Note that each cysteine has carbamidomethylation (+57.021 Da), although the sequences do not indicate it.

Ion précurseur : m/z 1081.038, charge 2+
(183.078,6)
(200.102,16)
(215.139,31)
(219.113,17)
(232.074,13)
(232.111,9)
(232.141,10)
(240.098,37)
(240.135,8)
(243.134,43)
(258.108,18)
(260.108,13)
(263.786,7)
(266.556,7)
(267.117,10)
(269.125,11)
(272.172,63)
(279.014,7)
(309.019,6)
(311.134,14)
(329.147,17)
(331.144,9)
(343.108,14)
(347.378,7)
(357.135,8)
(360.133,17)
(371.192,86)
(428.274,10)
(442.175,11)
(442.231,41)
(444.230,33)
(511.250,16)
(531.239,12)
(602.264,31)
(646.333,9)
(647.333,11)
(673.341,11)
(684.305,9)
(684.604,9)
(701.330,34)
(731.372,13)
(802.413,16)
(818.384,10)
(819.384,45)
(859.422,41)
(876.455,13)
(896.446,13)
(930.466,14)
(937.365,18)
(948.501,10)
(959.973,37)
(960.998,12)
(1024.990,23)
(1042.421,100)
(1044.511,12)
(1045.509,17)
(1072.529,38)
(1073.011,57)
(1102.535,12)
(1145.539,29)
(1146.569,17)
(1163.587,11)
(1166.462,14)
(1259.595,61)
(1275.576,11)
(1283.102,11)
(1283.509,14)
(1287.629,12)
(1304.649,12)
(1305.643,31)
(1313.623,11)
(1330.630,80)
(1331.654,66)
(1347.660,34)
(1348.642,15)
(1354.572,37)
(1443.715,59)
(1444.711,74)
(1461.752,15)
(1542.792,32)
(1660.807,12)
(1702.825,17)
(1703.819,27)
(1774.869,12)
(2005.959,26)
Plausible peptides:
  IEQACVLANTNAGPMYRPR, probability 0.99
Formula: C91H149N29O28S2; Calculated mass: 2160.0568 Da; Cleavages seen: 9 of 18; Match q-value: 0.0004; From protein: Cytoplasmic dynein 2 heavy chain 1 (LMXM_27_1750, E9AZ75); Residues: 2474-2492; Organism: Leishmania mexicana; Measured neutral mass: 2160.061 Da
Matched peaks: 272.172 = y2, 428.274 = y3, 876.455 = y7, 1347.660 = y12, 959.973 = y17^2+, 243.134 = b2, 371.192 = b3, 442.231 = b4, 602.264 = b5, 701.330 = b6, 859.422 = y7-NH3, 930.466 = y8-NH3, 1044.511 = y9-NH3, 1259.595 = y11-NH3, 1330.630 = y12-NH3, 1443.715 = y13-NH3, 1542.792 = y14-NH3, 1702.825 = y15-NH3, 684.305 = b6-NH3, 215.139 = a2, 1072.529 = prec-NH3^2+, 200.102 = int(QA), 232.074 = int(AC), 232.111 = int(CV-CO), 240.098 = int(EQ-H2O), 258.108 = int(EQ), 260.108 = int(CV), 311.134 = int(EQA-H2O), 329.147 = int(EQA), 331.144 = int(ACV), 360.133 = int(QAC), 444.230 = int(ACVL), 1444.711 = y13-NH3 isotope, 1703.819 = y15-NH3 isotope

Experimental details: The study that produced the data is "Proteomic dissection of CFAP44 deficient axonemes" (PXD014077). The material is from Leishmania mexicana MHOM/GT/2001/U1103. Sample details: strain: MHOM/GT/2001/U1103 Cas9 T7; material: flagellar skeletons (axonemes) of promastigotes; genotype: parental (Cas9 T7); extract: detergent- and salt-insoluble flagellar skeleton fraction. Proteolysis: trypsin. For these measurements the instrument was Q Exactive and fragmentation was done by HCD.